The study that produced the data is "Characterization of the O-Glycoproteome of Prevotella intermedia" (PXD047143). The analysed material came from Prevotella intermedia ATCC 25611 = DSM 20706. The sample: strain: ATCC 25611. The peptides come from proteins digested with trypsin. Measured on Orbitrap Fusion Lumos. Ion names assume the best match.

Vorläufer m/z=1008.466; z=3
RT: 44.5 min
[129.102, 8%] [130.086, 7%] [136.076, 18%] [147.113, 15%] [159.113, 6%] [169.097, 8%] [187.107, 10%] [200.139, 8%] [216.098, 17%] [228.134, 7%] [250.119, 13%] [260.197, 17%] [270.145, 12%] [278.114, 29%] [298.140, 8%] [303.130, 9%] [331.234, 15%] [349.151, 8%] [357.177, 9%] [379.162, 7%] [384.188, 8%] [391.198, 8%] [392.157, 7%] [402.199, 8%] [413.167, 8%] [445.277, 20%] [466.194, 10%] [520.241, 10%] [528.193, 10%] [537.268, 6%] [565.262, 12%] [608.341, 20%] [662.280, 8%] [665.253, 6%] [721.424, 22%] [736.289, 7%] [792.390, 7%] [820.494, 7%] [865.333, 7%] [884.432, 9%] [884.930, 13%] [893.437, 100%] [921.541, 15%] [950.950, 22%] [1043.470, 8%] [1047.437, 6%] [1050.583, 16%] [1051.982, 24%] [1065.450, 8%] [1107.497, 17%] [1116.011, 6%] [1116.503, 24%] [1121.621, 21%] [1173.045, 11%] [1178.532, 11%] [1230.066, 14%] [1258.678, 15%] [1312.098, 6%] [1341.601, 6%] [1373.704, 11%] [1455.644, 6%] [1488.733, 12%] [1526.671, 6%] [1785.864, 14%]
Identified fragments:
147.11,y1
260.20,y2
331.23,y3
445.28,y4
608.34,y5
721.42,y6
820.49,y7
921.54,y8
1050.58,y9
1121.62,y10
1258.68,y11
1373.70,y12
1488.73,y13
1785.86,y16
893.44,y16^2+
950.95,y17^2+
1051.98,y19^2+
1116.50,y20^2+
1173.05,y21^2+
1230.07,y22^2+
187.11,b2
402.20,b4
565.26,b5
792.39,b7
129.10,y1-H2O
130.09,y1-NH3
884.43,y16-H2O^2+
884.93,y16-NH3^2+
1043.47,y19-NH3^2+
1107.50,y20-H2O^2+
169.10,b2-H2O
270.15,b3-H2O
384.19,b4-H2O
662.28,b6-NH3
159.11,a2
537.27,a5
200.14,internal NI-CO
216.10,internal TN
228.13,internal NI
250.12,internal NY-CO
278.11,internal NY
298.14,internal PAE
303.13,internal STN
349.15,internal YNA
357.18,internal NIE
379.16,internal TNY
391.20,internal YNI
392.16,internal NYN
413.17,internal DPAE
466.19,internal STNY
520.24,internal YNIE
528.19,internal PAEDD
665.25,internal PAEDDH
136.08,imm Y
Rank 1: VSTNYNIESN(+0.98)DPAEDDHAETVLYNALK
Confidence: 0.95
Mods: deamidation on N10; Theoretical neutral mass: 3022.3680 Da; Cleavages seen: 21 of 26; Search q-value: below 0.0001; Precursor neutral mass: 3022.376 Da; Order taken from the database: V1-S2, T3-N4, S9-N10, P12-E14